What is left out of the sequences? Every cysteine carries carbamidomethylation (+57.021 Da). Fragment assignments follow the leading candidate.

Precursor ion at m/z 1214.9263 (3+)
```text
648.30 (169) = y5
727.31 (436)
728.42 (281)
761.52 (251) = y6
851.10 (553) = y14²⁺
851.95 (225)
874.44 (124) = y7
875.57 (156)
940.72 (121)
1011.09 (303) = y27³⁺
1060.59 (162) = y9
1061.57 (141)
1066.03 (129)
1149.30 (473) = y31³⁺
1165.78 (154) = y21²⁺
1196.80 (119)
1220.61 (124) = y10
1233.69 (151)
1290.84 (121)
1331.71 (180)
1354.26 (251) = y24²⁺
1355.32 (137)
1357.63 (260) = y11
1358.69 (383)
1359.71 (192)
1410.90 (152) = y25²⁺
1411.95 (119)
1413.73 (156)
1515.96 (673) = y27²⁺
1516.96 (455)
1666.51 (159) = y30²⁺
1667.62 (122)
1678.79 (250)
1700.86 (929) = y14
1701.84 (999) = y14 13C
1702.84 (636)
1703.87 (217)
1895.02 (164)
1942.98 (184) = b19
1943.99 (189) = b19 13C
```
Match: VVLEGDPLIELPVTGAEGDPFVHCGEILLMDNR plus a potassium ion in place of a proton (+37.956 Da), site not determined [40%]
Measured neutral mass: 3641.757 Da

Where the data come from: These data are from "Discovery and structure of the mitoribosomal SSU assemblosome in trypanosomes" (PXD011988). Sampled organism(s): Trypanosoma brucei brucei TREU927. The sample: strain: TREU927; material: affinity-purified mitoribosomal small subunit assembly intermediate. Protein cleavage by trypsin. The data come from LTQ Orbitrap Elite. Low-resolution MS/MS; allow 0.5 m/z on fragment masses.